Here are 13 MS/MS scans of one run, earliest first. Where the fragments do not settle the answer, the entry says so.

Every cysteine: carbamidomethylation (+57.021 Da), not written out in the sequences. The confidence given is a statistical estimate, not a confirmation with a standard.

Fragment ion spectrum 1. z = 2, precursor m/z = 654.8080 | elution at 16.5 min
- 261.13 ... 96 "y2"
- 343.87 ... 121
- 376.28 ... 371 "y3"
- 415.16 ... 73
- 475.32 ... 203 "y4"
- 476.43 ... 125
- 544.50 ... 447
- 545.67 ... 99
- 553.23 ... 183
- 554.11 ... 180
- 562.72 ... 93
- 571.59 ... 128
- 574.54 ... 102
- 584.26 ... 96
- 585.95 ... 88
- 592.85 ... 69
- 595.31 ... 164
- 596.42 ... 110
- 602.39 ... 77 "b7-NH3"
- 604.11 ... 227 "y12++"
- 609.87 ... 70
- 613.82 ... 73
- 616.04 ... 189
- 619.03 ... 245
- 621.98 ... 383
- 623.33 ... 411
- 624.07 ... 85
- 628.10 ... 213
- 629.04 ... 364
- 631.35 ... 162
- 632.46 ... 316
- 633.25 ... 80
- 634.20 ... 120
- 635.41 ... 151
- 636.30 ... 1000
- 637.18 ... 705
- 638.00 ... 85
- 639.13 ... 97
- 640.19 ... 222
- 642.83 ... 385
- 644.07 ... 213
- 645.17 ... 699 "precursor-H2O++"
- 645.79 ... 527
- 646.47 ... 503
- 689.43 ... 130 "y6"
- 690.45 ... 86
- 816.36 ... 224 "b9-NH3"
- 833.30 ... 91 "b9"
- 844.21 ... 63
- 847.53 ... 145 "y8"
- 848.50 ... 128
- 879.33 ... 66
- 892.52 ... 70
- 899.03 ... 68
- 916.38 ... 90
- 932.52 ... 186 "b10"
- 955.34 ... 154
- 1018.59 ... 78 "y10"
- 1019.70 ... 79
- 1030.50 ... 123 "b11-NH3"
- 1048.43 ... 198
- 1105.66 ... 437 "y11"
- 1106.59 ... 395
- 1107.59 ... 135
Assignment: TTSGNSADVVDNK with an M+1 precursor
Est. probability: 0.99
Modifications: none
Theoretical neutral mass: 1306.6001 Da
Observed mass: 1307.601 Da (M+1 peak)

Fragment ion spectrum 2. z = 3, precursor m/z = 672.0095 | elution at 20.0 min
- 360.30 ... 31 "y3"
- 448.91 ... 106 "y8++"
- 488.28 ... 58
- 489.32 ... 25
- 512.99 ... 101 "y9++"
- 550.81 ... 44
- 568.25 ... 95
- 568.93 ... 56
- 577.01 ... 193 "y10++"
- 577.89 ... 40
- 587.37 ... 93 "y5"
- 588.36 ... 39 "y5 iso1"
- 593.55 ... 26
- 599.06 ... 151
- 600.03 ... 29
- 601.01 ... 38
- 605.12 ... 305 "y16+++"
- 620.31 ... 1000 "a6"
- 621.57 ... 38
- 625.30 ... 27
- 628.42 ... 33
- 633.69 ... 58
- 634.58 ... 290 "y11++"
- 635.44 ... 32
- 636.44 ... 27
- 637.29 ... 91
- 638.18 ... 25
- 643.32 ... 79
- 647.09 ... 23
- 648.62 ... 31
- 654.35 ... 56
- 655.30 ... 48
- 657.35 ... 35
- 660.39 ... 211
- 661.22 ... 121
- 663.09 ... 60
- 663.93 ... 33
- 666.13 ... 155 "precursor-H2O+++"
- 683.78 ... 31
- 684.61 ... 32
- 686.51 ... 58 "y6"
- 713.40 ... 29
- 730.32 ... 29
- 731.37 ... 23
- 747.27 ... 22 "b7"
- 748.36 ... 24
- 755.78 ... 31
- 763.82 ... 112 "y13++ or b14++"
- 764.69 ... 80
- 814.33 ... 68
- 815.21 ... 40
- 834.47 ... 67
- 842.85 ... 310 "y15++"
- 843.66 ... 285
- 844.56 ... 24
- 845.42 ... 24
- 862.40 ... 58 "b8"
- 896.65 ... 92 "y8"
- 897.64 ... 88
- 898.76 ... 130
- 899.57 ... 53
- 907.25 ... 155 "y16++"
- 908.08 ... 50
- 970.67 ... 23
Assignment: SNQGTCVN[+0.9840]QKPLVVQGQR
Est. probability: 0.85
Modifications: deamidation on N8
Theoretical neutral mass: 2013.0062 Da
Precursor error: +0.2 ppm
Observed mass: 2013.007 Da

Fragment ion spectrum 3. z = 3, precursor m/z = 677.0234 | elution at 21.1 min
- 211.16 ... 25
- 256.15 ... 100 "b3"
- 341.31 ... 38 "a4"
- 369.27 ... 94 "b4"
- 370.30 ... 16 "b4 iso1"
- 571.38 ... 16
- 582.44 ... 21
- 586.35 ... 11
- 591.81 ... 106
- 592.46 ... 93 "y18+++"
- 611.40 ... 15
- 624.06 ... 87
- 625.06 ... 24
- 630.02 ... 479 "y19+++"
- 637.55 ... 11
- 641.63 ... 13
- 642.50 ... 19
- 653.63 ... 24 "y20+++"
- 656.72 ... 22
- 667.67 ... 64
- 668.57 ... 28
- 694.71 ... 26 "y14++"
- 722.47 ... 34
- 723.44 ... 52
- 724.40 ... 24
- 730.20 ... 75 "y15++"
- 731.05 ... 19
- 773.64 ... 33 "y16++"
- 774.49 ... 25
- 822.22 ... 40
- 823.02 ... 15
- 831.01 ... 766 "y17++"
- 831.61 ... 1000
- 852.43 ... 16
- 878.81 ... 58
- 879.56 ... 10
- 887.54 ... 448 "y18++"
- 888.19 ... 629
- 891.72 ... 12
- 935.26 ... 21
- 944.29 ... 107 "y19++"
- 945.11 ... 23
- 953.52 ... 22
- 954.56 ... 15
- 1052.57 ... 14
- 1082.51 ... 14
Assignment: AAILN[+0.9840]SANAAAANTTAKPETK
Est. probability: 0.45
Other candidates: AAILNSANAAAAN[+0.9840]TTAKPETK (prob. 0.20); AAILNSAN[+0.9840]AAAANTTAKPETK (prob. 0.20)
Positional isomers that this scan does not fully resolve.
Observed mass: 2028.048 Da

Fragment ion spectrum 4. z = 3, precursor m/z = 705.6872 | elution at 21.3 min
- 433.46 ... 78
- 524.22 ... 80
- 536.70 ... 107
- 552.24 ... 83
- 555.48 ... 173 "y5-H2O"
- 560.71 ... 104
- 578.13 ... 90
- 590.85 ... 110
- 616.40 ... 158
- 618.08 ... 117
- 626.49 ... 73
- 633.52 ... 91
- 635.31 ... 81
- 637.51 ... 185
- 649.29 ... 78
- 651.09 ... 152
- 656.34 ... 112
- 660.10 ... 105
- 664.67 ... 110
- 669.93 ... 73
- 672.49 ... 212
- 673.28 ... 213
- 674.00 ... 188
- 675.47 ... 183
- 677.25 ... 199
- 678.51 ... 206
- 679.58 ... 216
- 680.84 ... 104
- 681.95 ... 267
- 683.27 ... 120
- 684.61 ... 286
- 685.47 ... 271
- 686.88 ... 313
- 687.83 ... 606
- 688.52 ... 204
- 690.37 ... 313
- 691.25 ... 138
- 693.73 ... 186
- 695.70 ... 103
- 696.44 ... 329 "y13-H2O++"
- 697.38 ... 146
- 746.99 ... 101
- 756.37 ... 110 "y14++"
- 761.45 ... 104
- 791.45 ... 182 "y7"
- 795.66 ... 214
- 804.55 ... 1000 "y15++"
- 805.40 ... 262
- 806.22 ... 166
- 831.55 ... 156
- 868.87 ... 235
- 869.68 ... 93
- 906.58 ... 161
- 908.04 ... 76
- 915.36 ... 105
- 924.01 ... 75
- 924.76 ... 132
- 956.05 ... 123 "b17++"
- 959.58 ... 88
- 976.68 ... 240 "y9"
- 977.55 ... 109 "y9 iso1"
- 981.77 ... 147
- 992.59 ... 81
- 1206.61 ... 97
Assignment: YSQKPTYGNVANSMNVRGK with an M+1 precursor
Est. probability: 0.55
Observed mass: 2114.040 Da (M+1 peak)

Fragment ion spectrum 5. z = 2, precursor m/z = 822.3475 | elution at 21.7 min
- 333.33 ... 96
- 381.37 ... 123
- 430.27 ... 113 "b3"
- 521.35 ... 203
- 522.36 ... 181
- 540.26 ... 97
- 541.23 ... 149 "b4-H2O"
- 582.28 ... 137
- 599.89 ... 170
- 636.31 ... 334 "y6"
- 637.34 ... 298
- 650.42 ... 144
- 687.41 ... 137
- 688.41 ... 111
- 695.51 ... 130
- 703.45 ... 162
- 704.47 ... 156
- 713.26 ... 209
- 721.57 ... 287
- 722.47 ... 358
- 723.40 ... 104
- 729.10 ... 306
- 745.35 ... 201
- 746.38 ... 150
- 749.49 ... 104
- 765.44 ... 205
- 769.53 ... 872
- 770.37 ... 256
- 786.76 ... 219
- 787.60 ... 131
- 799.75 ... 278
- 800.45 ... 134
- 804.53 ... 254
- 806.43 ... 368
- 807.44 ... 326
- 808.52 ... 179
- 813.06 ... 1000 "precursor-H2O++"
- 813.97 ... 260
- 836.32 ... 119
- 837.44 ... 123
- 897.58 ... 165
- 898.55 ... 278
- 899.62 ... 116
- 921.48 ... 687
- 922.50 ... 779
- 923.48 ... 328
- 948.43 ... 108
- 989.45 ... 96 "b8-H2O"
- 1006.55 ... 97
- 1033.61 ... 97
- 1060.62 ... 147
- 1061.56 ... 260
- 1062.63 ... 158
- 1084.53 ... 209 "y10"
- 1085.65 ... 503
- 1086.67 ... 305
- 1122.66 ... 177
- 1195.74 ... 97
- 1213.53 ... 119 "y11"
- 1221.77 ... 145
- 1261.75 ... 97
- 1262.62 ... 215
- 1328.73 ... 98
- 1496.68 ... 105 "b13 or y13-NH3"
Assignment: EYHEPYGMESAMAK with an M+1 precursor
Est. probability: 0.30
Other candidates: ADEEHYAMAQDYAK with an M+2 precursor (prob. 0.15)
The fragments do not clearly separate these candidates.
Observed mass: 1642.680 Da (M+1 peak)

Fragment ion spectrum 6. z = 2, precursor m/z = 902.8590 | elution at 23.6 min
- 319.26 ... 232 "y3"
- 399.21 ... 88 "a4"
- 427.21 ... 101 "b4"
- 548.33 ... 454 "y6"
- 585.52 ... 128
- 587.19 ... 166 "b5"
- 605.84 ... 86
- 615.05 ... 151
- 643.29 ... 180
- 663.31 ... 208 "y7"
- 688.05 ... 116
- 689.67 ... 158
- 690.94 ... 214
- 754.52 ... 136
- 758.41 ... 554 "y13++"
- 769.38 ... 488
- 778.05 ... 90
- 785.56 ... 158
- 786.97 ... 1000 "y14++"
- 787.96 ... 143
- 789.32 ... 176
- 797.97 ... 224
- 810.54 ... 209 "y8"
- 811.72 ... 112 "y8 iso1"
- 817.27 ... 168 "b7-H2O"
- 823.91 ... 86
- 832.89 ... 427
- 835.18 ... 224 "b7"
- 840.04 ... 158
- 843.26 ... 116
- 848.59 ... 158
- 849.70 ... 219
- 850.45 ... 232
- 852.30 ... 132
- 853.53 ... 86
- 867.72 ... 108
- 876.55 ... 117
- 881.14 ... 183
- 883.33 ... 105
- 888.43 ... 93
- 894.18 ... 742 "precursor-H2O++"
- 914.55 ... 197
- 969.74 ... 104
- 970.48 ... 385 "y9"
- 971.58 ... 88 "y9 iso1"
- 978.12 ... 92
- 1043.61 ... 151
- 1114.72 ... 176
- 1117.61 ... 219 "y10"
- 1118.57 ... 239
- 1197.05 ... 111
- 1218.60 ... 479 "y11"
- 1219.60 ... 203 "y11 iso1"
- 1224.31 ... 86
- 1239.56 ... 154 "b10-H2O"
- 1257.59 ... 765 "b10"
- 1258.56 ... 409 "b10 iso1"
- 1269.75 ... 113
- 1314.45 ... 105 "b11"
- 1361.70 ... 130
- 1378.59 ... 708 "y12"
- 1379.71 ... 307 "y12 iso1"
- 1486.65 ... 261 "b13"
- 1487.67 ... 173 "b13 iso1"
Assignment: TMGHCTFCFN[+0.9840]GGDTAK
Est. probability: 0.99
Modifications: deamidation on N10
Theoretical neutral mass: 1803.7015 Da
Precursor error: +1.1 ppm
Observed mass: 1803.703 Da

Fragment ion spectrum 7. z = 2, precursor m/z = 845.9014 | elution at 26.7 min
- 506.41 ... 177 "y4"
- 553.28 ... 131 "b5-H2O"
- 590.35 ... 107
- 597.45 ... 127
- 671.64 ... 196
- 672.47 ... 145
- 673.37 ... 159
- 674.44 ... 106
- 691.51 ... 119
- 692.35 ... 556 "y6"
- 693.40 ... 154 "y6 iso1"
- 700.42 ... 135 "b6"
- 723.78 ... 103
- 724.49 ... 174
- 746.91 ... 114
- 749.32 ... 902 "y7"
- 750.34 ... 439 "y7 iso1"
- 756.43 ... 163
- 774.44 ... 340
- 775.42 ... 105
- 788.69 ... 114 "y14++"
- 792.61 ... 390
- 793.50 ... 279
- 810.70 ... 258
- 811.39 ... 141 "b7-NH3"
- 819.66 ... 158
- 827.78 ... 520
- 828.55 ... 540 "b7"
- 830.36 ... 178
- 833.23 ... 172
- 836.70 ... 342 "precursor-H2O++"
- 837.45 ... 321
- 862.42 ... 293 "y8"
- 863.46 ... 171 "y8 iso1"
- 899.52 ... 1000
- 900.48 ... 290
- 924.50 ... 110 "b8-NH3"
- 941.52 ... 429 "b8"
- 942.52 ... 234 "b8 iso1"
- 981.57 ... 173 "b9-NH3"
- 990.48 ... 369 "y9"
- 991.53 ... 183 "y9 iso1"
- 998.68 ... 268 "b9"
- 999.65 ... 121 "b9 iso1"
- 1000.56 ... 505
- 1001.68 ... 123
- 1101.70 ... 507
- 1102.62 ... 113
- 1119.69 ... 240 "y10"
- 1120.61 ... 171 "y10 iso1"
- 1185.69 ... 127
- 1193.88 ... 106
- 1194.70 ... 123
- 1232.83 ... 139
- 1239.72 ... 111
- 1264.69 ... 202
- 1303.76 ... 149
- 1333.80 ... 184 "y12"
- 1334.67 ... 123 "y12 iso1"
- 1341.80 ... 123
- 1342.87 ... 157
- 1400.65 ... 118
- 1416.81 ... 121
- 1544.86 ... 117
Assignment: NEITLEQIGGEDSER with an M+1 precursor
Est. probability: 0.99
Modifications: none
Theoretical neutral mass: 1688.7853 Da
Observed mass: 1689.788 Da (M+1 peak)

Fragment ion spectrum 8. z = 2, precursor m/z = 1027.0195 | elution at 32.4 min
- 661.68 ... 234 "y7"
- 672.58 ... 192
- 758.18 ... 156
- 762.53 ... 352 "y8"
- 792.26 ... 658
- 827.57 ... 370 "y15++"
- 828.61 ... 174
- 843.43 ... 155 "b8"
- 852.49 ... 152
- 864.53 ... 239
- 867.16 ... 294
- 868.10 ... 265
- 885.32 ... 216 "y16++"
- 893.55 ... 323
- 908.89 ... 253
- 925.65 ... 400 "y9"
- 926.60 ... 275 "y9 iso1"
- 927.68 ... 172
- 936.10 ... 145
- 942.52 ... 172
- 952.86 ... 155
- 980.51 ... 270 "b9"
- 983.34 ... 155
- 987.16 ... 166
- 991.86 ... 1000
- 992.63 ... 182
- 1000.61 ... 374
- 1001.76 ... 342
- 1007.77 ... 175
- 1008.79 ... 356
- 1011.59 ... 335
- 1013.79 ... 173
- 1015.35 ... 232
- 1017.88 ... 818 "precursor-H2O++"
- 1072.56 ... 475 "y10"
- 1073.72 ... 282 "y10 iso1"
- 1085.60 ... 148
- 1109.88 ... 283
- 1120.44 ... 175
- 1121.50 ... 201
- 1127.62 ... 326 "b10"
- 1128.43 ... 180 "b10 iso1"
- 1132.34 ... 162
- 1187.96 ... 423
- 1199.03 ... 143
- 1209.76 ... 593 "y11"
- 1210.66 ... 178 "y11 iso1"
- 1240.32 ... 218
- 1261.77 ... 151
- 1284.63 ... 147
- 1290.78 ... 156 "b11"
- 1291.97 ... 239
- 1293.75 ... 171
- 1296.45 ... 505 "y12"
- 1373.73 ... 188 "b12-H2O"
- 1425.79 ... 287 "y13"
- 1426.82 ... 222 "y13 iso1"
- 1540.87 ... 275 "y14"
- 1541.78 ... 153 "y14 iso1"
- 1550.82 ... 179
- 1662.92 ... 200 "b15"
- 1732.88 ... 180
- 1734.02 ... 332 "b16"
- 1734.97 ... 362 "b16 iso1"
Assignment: LGLDIDESHFYTSALATAK with an M+1 precursor
Est. probability: 0.99
Modifications: none
Theoretical neutral mass: 2051.0211 Da
Observed mass: 2052.024 Da (M+1 peak)

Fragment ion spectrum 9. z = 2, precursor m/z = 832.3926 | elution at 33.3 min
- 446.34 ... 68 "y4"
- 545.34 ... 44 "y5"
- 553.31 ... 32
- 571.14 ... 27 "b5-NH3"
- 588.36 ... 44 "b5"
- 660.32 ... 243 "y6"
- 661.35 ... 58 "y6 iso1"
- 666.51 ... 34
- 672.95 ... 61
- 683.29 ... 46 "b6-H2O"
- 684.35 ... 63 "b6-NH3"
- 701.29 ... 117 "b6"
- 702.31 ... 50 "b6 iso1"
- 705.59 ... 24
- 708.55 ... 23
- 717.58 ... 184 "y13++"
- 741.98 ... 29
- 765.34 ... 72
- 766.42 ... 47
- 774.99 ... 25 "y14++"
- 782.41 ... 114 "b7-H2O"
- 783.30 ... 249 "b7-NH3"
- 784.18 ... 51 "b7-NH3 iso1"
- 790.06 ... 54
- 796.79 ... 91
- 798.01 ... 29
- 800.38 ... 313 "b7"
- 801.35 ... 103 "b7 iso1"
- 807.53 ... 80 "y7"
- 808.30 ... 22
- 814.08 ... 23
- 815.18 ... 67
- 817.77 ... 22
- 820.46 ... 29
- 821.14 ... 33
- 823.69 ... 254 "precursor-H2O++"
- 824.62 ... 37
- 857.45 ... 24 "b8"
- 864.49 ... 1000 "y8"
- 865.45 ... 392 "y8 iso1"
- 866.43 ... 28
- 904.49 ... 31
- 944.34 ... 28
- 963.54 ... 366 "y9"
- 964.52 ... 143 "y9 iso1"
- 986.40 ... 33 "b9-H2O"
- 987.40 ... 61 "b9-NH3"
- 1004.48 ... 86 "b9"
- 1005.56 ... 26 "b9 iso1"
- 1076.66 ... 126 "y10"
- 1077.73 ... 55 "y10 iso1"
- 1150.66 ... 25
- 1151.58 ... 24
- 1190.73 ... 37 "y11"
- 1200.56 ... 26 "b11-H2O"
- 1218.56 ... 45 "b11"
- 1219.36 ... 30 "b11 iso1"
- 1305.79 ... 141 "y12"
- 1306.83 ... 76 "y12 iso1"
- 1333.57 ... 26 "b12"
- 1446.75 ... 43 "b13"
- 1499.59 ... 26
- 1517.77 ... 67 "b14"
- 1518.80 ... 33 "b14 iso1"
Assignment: DDQN[+0.9840]NLVGFDVDLAK
Est. probability: 0.80
Other candidates: DDQNN[+0.9840]LVGFDVDLAK (prob. 0.15)
Positional isomers that this scan does not fully resolve.
Observed mass: 1662.771 Da

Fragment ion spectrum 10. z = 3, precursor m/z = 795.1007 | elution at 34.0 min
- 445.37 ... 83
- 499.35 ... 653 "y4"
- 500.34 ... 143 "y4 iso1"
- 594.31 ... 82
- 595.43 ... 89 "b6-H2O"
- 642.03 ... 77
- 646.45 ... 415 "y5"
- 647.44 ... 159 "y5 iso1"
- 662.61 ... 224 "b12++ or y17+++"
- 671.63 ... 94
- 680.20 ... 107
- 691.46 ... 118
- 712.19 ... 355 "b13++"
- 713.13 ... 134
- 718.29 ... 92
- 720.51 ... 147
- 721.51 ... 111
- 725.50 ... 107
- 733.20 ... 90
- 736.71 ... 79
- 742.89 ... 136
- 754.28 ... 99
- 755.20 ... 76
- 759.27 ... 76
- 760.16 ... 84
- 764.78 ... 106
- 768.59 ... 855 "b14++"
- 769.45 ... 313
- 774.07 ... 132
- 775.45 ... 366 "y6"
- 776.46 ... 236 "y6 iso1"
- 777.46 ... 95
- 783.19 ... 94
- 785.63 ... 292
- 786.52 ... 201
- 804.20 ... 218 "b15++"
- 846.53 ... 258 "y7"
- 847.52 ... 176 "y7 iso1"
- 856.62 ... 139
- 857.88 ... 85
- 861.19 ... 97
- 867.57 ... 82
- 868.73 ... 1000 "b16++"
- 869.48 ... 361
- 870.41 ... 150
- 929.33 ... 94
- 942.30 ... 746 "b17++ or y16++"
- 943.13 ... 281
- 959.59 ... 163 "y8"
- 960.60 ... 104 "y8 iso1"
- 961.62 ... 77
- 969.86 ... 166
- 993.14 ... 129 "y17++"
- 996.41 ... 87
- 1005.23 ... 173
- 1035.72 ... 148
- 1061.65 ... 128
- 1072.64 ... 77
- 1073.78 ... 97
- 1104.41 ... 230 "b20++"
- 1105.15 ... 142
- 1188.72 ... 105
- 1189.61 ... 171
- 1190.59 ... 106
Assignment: AVILTDNRPEDVVLAEFPQVR with an M+2 precursor
Est. probability: 0.90
Modifications: none
Theoretical neutral mass: 2380.2751 Da
Observed mass: 2382.280 Da (M+2 peak)

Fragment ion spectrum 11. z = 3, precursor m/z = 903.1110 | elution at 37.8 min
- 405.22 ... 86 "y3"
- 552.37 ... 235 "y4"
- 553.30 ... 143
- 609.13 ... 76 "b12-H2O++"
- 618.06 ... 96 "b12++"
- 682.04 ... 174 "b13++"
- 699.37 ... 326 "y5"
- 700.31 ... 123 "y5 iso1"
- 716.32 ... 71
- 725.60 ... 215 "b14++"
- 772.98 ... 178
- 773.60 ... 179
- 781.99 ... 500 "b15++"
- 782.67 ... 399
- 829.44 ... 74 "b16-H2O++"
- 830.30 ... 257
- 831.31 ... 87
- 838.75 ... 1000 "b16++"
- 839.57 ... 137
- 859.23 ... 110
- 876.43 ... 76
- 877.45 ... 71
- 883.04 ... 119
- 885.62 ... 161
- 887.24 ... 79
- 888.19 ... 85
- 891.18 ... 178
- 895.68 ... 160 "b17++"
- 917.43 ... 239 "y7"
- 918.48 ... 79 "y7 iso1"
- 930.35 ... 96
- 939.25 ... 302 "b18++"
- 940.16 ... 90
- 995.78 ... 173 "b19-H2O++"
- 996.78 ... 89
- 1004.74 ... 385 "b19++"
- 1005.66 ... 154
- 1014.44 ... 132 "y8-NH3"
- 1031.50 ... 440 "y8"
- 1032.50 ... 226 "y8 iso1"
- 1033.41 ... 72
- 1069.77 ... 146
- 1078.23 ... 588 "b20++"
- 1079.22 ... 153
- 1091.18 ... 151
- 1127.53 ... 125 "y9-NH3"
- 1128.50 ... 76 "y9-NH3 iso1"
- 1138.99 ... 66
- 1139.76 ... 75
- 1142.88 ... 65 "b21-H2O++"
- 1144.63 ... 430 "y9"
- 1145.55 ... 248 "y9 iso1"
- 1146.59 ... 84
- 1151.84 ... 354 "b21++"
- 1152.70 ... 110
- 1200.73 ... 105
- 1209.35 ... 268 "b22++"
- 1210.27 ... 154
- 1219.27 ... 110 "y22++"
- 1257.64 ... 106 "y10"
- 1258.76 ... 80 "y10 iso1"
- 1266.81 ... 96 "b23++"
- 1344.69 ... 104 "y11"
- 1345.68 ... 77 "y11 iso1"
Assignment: LRPGEPPTVESAQSLLNSMFFDDR with an M+1 precursor
Est. probability: 0.99
Modifications: none
Theoretical neutral mass: 2705.3119 Da
Observed mass: 2706.311 Da (M+1 peak)

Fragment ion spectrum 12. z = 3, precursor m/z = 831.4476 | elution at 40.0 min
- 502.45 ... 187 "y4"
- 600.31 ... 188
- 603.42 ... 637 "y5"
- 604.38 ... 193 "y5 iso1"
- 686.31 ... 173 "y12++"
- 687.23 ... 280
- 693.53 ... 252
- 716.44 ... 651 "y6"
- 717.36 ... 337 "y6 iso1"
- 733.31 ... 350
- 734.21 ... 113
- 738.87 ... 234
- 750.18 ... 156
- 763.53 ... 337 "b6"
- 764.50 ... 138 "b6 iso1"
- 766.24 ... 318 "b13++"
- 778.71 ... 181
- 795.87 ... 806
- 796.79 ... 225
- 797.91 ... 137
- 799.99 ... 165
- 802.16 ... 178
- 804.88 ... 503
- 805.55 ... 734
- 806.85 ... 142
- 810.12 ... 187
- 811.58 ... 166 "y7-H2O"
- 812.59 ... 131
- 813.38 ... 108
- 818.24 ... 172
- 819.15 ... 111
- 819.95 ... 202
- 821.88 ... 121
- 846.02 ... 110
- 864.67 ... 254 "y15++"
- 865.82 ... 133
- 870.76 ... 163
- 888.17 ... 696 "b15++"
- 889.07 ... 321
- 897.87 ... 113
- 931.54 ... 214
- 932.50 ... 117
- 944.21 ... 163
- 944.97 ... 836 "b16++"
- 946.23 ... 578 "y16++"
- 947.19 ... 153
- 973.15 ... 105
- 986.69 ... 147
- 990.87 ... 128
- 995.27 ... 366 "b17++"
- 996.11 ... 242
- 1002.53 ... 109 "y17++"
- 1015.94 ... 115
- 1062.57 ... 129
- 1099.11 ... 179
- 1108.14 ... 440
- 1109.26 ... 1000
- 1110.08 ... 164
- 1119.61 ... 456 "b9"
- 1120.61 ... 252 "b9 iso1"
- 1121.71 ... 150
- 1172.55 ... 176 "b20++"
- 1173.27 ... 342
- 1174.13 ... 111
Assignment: YLPLIYDQLPAENMLITNLQK with an M+2 precursor
Est. probability: 0.65
Other candidates: YLPLIYDQLPAEN[+0.9840]MLITNLQK with an M+1 precursor (prob. 0.15); YLPLIYDQ[+0.9840]LPAENMLITNLQK with an M+1 precursor (prob. 0.05)
The 1 Da shift has two readings: isotope or deamidation.
Observed mass: 2491.321 Da (M+2 peak)

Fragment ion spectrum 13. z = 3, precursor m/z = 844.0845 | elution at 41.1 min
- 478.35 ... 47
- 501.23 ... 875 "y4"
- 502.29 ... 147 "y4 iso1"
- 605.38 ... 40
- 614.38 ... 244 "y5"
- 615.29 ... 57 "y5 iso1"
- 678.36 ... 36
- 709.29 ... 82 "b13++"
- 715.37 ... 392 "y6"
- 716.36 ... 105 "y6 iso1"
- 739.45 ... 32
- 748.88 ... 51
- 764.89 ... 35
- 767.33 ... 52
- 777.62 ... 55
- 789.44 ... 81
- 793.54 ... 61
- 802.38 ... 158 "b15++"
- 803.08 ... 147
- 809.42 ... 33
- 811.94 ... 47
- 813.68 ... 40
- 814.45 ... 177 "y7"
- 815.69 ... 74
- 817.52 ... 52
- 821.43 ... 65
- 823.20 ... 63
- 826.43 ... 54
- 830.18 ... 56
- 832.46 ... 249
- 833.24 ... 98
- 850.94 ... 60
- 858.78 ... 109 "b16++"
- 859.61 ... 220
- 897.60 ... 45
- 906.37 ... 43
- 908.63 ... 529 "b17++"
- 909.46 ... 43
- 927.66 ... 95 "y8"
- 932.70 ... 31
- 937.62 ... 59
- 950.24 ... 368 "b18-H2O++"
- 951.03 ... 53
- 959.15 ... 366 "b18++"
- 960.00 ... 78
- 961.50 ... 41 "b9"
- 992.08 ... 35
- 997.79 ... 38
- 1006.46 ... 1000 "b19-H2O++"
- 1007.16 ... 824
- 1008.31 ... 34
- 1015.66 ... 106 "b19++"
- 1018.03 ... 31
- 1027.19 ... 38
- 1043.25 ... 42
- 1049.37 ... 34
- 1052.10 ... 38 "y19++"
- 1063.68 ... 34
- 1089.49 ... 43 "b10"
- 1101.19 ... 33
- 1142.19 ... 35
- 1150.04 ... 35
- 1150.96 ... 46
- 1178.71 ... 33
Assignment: N[+0.9840]AQIASDFLQDNVDALVTIPNDR
Est. probability: 0.50
Other candidates: NAQ[+0.9840]IASDFLQDNVDALVTIPNDR (prob. 0.30)
Positional isomers that this scan does not fully resolve.
Observed mass: 2529.232 Da

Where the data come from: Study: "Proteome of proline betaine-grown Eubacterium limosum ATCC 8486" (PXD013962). Species of origin: Eubacterium limosum. The study asks which enzymes let the human gut acetogen Eubacterium limosum demethylate proline betaine to N-methyl proline. Cells grown on defined medium with proline betaine were profiled by proteomics, and the proteomes were compared with lactate-grown cells to find the proline betaine:tetrahydrofolate methyltransferase system. Recorded for this sample: strain: ATCC 8486; material: cells; medium: defined medium with 50 mM proline betaine; treatment: growth substrate proline betaine. Enzyme used for proteolysis: trypsin. Spectra from Orbitrap Fusion. Fragment m/z values are accurate only to about 0.5.